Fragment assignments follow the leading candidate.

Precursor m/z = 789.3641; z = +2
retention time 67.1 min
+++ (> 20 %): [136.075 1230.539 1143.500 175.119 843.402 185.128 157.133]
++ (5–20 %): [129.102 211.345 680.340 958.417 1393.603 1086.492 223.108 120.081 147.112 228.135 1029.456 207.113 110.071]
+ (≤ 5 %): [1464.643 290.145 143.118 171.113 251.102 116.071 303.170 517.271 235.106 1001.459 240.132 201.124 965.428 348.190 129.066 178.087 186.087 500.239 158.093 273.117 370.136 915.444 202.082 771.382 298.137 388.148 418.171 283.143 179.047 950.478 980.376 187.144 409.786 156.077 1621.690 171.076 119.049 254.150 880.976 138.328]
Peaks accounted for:
129.066,int GA
136.075,Imm-Y
157.133,a2
158.093,y1-17
175.119,y1
185.128,b2
186.087,int GGA
202.082,int SGG
207.113,int AY-28
223.108,int YS-28
228.135,int NI
235.106,int AY
251.102,int YS
273.117,y2-17
290.145,y2
348.190,b3
500.239,y4-17
517.271,y4
680.340,y5
843.402,y6
958.417,y7
1029.456,y8
1086.492,y9
1143.500,y10
1230.539,y11
1393.603,y12
1464.643,y13
Match: IAYSGGADYYNIDR (prob. 99%)
Modified residues: none
Formula: C70H100N18O24
Calculated monoisotopic mass: 1576.7158 Da
Precursor error: -1.4 ppm
Explained intensity: 74%
Cleavages seen: 12 of 13
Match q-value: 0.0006
Order not shown by the fragments: N11-I12

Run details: Sample details: organism: human gut metagenome; material: feces. Enzyme: trypsin. Mass spectrometer used: Q Exactive HF.